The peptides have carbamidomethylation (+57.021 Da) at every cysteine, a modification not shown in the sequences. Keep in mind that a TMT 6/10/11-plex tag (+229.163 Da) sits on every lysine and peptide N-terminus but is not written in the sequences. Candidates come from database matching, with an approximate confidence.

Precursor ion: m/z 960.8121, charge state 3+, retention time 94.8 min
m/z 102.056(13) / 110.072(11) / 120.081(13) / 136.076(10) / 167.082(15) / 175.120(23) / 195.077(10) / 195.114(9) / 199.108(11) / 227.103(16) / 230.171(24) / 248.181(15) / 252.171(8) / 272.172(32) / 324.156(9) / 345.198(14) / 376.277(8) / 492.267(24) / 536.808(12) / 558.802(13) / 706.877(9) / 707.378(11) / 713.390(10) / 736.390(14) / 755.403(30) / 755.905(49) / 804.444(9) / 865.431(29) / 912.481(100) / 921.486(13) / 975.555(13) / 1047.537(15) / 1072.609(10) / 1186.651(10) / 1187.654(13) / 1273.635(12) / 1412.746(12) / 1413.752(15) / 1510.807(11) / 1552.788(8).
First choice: DFPFELS(+79.97)PEPPEGGPPGPWILHR, probability 0.99
Modifications: phosphorylation on S7; Monoisotopic mass: 2879.3887 Da; Intensity explained: 56%; Bond coverage: 10 of 22; Source protein: N-terminal kinase-like protein (Scyl1, Q9EQC5); Observed mass: 2879.414 Da
Assignments:
immonium E: 102.06
immonium H: 110.07
immonium F: 120.08
y1: 175.12
tag ion: 230.17
int PEP: 324.16
b1: 345.20
b2: 492.27
y9²⁺: 536.81
y13²⁺: 706.88
y13²⁺ 13C: 707.38
b4: 736.39
y14²⁺: 755.40
y14²⁺ 13C: 755.91
b5: 865.43
y8: 975.56
b7-H3PO4: 1047.54
y9: 1072.61
y11: 1186.65
y11 13C: 1187.65
b9-H3PO4: 1273.64
y13: 1412.75
y13 13C: 1413.75

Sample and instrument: Sample: Mus musculus. Experimental condition: method: TMT labelled, phosphopeptide enrichment, LC-MS/MS. Digestion was done with trypsin. The peptide ions were fragmented by HCD.